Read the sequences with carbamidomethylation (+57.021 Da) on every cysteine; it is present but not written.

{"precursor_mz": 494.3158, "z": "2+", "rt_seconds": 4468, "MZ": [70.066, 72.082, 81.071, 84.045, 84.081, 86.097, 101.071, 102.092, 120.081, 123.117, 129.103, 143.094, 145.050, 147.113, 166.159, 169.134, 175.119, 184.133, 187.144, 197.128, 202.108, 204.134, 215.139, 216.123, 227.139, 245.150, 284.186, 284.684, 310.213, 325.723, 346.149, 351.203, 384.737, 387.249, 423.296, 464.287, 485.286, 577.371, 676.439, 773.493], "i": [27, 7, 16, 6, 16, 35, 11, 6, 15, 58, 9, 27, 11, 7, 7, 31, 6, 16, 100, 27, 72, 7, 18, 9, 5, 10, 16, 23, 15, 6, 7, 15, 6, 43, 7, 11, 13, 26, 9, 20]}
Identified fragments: 147.11: y1 | 204.13: y2 | 351.20: y3 | 464.29: y4 | 577.37: y5 | 676.44: y6 | 773.49: y7 | 387.25: y7^2 | 215.14: b2 | 129.10: y1-H2O | 197.13: b2-H2O | 187.14: a2 | 310.21: LPV internal | 423.30: LPVI internal | 70.07: Imm-P | 72.08: Imm-V | 84.08: Imm-K-NH3 | 86.10: Imm-L/I | 120.08: Imm-F
Top candidate: TLPVILFGK (very strong, 99%)
Molecular formula: C49H82N10O11 | Error: +0.6 ppm | Matched intensity: 53% | Bonds covered: 7 of 8 | Protein's organism: Ectocarpus siliculosus | Neutral mass: 986.617 Da | Residues whose order the peaks leave open: T1-L2

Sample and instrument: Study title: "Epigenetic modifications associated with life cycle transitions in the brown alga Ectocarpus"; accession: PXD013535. The sample was obtained from Ectocarpus siliculosus. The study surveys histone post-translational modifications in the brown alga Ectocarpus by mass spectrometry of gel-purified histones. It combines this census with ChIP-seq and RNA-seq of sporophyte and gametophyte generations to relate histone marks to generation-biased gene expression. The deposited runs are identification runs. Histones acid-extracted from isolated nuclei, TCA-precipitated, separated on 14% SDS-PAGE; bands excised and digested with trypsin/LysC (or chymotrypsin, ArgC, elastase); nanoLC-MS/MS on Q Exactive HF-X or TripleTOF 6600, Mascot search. Sample details: strain: Ec32; material: histones from isolated nuclei; extract: acid-extracted histones, SDS-PAGE gel band, protease digest. Protein digestion was performed with trypsin. Tandem mass spectra were obtained on Q Exactive HF-X by means of HCD fragmentation.